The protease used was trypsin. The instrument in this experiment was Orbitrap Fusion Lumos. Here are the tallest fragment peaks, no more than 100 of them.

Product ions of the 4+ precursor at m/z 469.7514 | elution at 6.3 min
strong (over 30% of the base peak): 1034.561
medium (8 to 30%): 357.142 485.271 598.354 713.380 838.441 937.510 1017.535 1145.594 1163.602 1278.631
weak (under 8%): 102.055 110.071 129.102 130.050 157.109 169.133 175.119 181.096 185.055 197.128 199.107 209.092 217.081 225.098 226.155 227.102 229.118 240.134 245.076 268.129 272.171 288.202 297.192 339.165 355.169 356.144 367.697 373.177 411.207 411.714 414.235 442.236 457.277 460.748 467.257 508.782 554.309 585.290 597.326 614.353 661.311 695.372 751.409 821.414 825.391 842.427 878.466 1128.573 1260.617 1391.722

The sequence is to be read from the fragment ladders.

The precursor sits at m/z 469.7514 with charge 4+, so the neutral mass is 1874.976 Da.

The y series goes from the C-terminus, and its starting value is water plus a proton (19.018):
y1 175.119: +156.101 = R
y2 272.171: +97.052 = P
y4 614.353: +342.182 = possibly R + W
y5 751.409: +137.056 = H
y6 838.441: +87.032 = S
y7 937.510: +99.069 = V
y8 1034.561: +97.051 = P
y9 1163.602: +129.041 = E
y10 1278.631: +115.029 = D
y11 1391.722: +113.091 = L/I
Subtracting the last y ion from MH+: 484.26 = a gap, not read here

The b ions, taken from the N-terminus, build up from a proton (1.007):
b2 226.155: +225.148 = possibly K + P
b4 414.235: +188.080 = possibly G + M, or S + T
b5 485.271: +71.036 = A
b6 598.354: +113.083 = L/I
b7 713.380: +115.026 = D
b8 842.427: +129.047 = E

Putting the steps together: <gap 225.148><gap 188.080>ALDEPVSH<gap 342.182>PR. This is not a full sequence. Each L may be isoleucine.

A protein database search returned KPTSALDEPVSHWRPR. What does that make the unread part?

KP weighs 225.148, for the gap of 225.148.
TS weighs 188.080, for the gap of 188.080.
WR weighs 342.180, for the gap of 342.182.
The peptide's calculated mass is 1874.975 Da.

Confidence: 0.99
Annotation:
102.055  Imm-E
110.071  Imm-H
157.109  y(1)-H2O+
169.133  internal PV-CO
175.119  y(1)+
197.128  internal PV
199.107  b(4)-NH3++
209.092  internal EP-H2O
217.081  internal DE-CO
225.098  internal SH
226.155  b(2)+
227.102  internal EP
229.118  internal LD
245.076  internal DE
272.171  y(2)+
367.697  y(5)-NH3++
411.207  y(6)-NH3++
414.235  b(4)+
457.277  a(5)+
460.748  y(7)-NH3++
467.257  b(5)-H2O+
485.271  b(5)+
508.782  y(8)-H2O++
585.290  internal PTSALD
597.326  y(4)-NH3+
598.354  b(6)+
614.353  y(4)+
695.372  b(7)-H2O+
713.380  b(7)+
751.409  y(5)+
821.414  y(6)-NH3+
825.391  b(8)-NH3+
838.441  y(6)+
842.427  b(8)+
937.510  y(7)+
1017.535  y(8)-NH3+
1034.561  y(8)+
1145.594  y(9)-H2O+
1163.602  y(9)+
1260.617  y(10)-H2O+
1278.631  y(10)+
1391.722  y(11)+